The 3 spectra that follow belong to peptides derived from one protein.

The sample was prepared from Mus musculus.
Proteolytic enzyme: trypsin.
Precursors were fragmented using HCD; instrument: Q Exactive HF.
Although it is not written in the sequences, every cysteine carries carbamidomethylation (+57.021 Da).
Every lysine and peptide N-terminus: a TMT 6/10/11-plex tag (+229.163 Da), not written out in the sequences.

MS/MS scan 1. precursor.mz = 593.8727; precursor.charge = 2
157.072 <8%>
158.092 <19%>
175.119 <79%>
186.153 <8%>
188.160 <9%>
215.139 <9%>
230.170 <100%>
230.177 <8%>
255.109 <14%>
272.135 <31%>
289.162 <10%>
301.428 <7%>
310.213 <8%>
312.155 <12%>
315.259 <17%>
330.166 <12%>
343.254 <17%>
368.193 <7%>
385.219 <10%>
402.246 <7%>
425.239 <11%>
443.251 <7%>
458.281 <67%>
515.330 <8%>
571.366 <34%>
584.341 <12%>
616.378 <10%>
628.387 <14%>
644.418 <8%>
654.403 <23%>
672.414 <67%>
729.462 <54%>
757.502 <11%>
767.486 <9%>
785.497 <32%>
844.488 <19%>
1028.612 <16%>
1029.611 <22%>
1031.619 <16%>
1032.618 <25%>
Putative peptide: IDLTLLNR (99%)
Peak annotations:
175.119: y1
289.162: y2
402.246: y3
515.330: y4
616.378: y5
729.462: y6
844.488: y7
343.254: b1
458.281: b2
571.366: b3
672.414: b4
785.497: b5
158.092: y1-NH3
272.135: y2-NH3
385.219: y3-NH3
654.403: b4-H2O
767.486: b5-H2O
315.259: a1
644.418: a4
757.502: a5
215.139: int. LT
312.155: int. DLT-H2O
330.166: int. DLT
443.251: int. DLTL
230.170: intact tag

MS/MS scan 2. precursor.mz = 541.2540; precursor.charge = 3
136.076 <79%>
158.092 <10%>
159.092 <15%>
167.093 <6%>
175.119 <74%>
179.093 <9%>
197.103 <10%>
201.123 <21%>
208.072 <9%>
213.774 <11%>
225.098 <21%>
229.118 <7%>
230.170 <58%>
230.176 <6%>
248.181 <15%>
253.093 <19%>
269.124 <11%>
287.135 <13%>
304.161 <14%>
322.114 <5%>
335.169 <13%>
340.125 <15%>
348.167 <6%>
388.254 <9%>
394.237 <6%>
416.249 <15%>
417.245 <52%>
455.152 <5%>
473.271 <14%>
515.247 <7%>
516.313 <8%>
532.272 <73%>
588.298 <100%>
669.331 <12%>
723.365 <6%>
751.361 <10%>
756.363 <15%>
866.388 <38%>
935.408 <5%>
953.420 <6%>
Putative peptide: WGDYDSHDIER (99%)
Peak annotations:
175.119: y1
304.161: y2
417.245: y3
532.272: y4
669.331: y5
335.169: y5^2
756.363: y6
416.249: b1
473.271: b2
588.298: b3
751.361: b4
866.388: b5
953.420: b6
158.092: y1-NH3
287.135: y2-NH3
515.247: y4-NH3
935.408: b6-H2O
388.254: a1
723.365: a4
197.103: int. SH-CO
201.123: int. DI-CO
225.098: int. SH
229.118: int. DI
253.093: int. HD
322.114: int. DSH-H2O
340.125: int. DSH
455.152: int. DSHD
136.076: imm(Y)
159.092: imm(W)
230.170: intact tag

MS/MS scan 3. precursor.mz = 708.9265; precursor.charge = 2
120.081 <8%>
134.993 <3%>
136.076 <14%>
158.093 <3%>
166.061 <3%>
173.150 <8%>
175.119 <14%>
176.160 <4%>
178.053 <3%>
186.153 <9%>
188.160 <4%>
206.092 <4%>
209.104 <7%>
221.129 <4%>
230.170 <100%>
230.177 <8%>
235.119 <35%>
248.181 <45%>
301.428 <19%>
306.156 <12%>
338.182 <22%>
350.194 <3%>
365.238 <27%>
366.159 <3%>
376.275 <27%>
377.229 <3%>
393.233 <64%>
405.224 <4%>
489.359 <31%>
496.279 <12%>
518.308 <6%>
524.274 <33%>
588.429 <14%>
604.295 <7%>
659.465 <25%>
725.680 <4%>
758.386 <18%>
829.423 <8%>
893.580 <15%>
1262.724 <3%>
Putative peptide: YMPHAVLK (99%)
Peak annotations:
376.275: y1
489.359: y2
588.429: y3
659.465: y4
893.580: y6
393.233: b1
524.274: b2
758.386: b4
829.423: b5
365.238: a1
496.279: a2
209.104: int. HA
235.119: int. PH
306.156: int. PHA
366.159: int. MPH
405.224: int. PHAV
518.308: int. PHAVL
136.076: imm(Y)
230.170: intact tag

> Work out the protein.
Pre-mRNA-processing-splicing factor 8 (Prpf8, Q99PV0).